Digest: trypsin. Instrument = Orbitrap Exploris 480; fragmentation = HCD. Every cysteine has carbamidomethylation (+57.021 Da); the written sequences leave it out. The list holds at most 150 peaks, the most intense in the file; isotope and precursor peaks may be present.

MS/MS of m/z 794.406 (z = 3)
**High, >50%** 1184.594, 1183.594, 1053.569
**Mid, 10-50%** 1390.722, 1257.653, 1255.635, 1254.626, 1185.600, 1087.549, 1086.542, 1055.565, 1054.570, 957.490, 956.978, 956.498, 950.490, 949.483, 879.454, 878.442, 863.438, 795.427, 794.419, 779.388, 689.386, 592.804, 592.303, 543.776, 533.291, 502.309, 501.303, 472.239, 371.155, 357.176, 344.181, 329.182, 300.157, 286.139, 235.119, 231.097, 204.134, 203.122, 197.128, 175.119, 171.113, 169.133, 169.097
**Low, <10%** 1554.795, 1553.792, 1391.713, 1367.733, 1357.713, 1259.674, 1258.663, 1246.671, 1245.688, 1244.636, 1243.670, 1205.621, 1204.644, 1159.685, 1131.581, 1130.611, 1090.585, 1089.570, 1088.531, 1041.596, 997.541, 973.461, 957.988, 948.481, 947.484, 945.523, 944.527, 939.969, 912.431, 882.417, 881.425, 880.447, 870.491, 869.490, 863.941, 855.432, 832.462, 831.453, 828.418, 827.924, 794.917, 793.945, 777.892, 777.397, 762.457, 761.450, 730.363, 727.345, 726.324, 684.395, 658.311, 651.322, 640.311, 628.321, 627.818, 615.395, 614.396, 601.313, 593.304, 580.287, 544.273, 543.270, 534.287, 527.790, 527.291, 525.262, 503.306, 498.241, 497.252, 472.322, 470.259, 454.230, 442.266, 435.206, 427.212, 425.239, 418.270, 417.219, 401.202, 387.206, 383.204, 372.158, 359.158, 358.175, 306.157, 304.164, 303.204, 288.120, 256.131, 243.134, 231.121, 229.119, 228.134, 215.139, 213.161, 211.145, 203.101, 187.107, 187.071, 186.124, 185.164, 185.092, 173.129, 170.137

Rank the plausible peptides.
GIDALWATGELAPHAVQAYGGGAR
How sure: confident
Alternative assignments: nothing close

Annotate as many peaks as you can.
171.113 (b2), 175.119 (y1), 286.139 (b3), 288.120 (internal TGE), 300.157 (internal IDA), 306.157 (internal APH), 329.182 (a4), 357.176 (b4), 359.158 (internal ATGE), 401.202 (internal TGEL), 417.219 (y5), 442.266 (a5), 470.259 (b5), 543.776 (y11^2), 544.273 (y11^2 M+1), 580.287 (y6), 592.303 (y12^2), 592.804 (y12^2 M+1), 593.304 (y12^2 M+2), 627.818 (y13^2), 628.321 (y13^2 M+1), 651.322 (y7), 777.397 (y16^2), 777.892 (y16^2 M+1), 779.388 (y8), 827.924 (y17^2), 863.438 (y18^2), 863.941 (y18^2 M+1), 878.442 (y9), 947.484 (y19-H2O^2), 949.483 (y10), 950.490 (y10 M+1), 1086.542 (y11), 1087.549 (y11 M+1), 1183.594 (y12), 1184.594 (y12 M+1), 1185.600 (y12 M+2), 1254.626 (y13), 1255.635 (y13 M+1), 1367.733 (y14), 1553.792 (y16), 1554.795 (y16 M+1)

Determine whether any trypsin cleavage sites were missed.
None present.

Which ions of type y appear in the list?
y1, y5, y6, y7, y8, y9, y10, y11, y12, y13, y14, y16, y17 and y18.

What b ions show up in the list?
b2, b3, b4 and b5.